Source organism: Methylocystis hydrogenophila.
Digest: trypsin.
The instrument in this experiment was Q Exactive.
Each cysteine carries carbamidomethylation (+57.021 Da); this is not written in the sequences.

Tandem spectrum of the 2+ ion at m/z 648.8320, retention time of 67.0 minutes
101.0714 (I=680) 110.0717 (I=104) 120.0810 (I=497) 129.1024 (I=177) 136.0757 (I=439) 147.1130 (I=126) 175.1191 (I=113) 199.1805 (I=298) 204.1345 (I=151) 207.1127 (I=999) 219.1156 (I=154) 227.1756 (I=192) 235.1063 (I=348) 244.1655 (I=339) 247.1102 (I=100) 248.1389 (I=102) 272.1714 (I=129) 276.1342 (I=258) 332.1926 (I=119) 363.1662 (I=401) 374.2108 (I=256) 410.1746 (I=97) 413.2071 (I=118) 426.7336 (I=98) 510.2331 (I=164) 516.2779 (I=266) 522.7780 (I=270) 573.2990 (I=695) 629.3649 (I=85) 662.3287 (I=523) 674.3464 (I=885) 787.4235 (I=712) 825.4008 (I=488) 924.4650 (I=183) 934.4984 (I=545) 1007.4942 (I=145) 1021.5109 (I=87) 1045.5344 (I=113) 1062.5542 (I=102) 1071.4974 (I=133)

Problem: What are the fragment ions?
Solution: 207.1127 = a2 | 674.3464 = y8 | 787.4235 = y9 | 573.2990 = y7 | 101.0714 = Imm-Q | 934.4984 = y10 | 120.0810 = Imm-F | 363.1662 = b3 | 235.1063 = b2 | 522.7780 = y11-H2O++ | 516.2779 = y6 | 276.1342 = FQ internal | 129.1024 = y1-H2O | 510.2331 = b4 | 204.1345 = y2 | 147.1130 = y1 | 332.1926 = y4 | 1045.5344 = y11-NH3 | 248.1389 = FQ-CO internal | 1062.5542 = y11

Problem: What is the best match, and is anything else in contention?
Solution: {"SFQFLTGPSGAGK": "confident, 99%"}

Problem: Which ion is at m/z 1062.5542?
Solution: Ion y11 is the peak at m/z 1062.5542: the last 11 residues (QFLTGPSGAGK), charge 1+.